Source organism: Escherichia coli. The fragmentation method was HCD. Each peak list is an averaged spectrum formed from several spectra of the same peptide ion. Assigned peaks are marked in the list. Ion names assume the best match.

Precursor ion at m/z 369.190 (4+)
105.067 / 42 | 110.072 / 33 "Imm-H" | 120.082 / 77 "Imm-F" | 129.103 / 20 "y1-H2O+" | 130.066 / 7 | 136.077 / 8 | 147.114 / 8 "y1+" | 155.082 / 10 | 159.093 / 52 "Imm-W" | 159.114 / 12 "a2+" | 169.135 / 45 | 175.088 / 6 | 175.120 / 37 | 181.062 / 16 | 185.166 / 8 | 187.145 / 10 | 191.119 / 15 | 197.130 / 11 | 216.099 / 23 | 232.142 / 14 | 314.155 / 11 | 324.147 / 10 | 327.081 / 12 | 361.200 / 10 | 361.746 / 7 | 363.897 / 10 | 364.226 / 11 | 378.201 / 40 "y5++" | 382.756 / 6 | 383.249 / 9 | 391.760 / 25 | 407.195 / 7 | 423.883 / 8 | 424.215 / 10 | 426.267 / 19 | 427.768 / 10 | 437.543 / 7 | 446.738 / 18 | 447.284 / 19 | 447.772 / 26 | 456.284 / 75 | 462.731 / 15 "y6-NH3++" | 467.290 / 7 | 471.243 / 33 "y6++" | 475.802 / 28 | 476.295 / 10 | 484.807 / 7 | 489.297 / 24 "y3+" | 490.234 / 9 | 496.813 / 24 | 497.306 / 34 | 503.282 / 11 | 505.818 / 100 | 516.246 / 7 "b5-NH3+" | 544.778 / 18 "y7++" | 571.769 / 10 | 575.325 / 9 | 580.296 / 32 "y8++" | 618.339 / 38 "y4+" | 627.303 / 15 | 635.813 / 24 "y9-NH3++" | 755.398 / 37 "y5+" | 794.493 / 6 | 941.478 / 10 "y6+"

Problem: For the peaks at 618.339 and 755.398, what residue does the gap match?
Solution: The gap amounts to 137.059; the matching residue is histidine (H) at residue mass 137.059.

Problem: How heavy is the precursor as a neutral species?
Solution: 1472.731 Da, found by subtracting 1.00728 from the m/z and multiplying the difference by 4.

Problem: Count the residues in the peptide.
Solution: The peptide is 11 residues long.

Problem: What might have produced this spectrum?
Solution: {"VSQAFWHEWRK": "99%"}

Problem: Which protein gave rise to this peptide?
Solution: Fumarate reductase flavoprotein subunit (frdA, P00363), residues 291 to 301.

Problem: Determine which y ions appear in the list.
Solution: y1, y3, y4, y5, y6, y7 and y8.